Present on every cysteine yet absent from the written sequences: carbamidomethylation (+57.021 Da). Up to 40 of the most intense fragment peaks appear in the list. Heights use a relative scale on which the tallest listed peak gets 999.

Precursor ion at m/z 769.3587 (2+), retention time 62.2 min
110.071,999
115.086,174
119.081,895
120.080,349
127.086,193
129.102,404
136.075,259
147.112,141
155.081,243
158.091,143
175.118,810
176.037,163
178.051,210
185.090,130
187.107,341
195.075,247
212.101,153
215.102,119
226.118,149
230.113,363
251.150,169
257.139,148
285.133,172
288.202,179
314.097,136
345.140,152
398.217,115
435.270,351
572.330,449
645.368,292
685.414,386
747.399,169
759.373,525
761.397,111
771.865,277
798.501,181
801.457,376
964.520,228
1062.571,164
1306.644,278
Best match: DVDDEYGVSQALAR, probability 85%
PTMs: none
Formula: C64H100N18O26
Calculated monoisotopic mass: 1536.7056 Da
Error: -1.8 ppm
Share of listed intensity explained: 23%
From protein: SWI/SNF-related matrix-associated actin-dependent regulator of chromatin subfamily A member 4 (SMARCA4, P51532)
Residues: 713-726
Protein's organism: Homo sapiens
Cleavage: one end was not made by the enzyme
Matched peaks:
175.118	y_1
645.368	y_6
801.457	y_8
964.520	y_9
215.102	b_2
158.091	y_1-NH3
187.107	a_2
136.075	imm. Y

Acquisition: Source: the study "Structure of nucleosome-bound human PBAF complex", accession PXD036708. The material is from Homo sapiens. The peptides come from proteins digested with trypsin. Spectra were acquired by HCD fragmentation; the instrument was Q Exactive.